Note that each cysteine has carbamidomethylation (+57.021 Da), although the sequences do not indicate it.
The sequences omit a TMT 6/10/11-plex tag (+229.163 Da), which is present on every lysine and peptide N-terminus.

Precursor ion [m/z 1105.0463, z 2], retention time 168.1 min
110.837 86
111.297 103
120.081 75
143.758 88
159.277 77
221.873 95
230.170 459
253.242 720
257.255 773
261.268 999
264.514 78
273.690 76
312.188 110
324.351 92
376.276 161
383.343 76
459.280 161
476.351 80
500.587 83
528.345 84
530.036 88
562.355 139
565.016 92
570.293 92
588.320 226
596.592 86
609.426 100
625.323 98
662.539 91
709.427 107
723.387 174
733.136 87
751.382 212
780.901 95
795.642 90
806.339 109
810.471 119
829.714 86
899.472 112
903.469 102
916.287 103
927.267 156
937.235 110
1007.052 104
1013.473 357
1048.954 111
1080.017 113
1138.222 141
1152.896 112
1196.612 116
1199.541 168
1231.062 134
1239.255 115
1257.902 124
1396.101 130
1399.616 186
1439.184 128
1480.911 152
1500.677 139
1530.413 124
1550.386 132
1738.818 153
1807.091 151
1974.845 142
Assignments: y1 +K at 376.276; y2 +W at 562.355; y3 +F at 709.427; y4 +T at 810.471; y8 at 1196.612; b2 +TQ at 459.280; b3 +E at 588.320; b4 +Y at 751.382; b6 +FD at 1013.473; b8 +EG at 1199.541; b10 +EA at 1399.616; b11 +T at 1500.677; a4 at 723.387; imm F at 120.081; tag ion at 230.170
What it could be: {"TQEYFDEGEATFWK": "confident"}
Mods: only the fixed ones | Elemental formula: C97[13C]8H147N19[15N]2O31 | Mass error: -0.0 ppm | Matched intensity: 27% | Source protein: Endonuclease/exonuclease/phosphatase domain-containing protein (MGAL_10B017030, A0A8B6C964) | Precursor neutral mass: 2208.078 Da

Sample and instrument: Species of origin: Mytilus galloprovincialis. Recorded for this sample: run type: fraction series; material: gills; mixed conditions: control, solvent control (acetone) and TDCPP 10 µg/L at 7 and 28 days; extract: high pH reversed-phase peptide fraction; fraction: fraction 4. Protease used: trypsin. Spectra were acquired on LTQ Orbitrap Elite.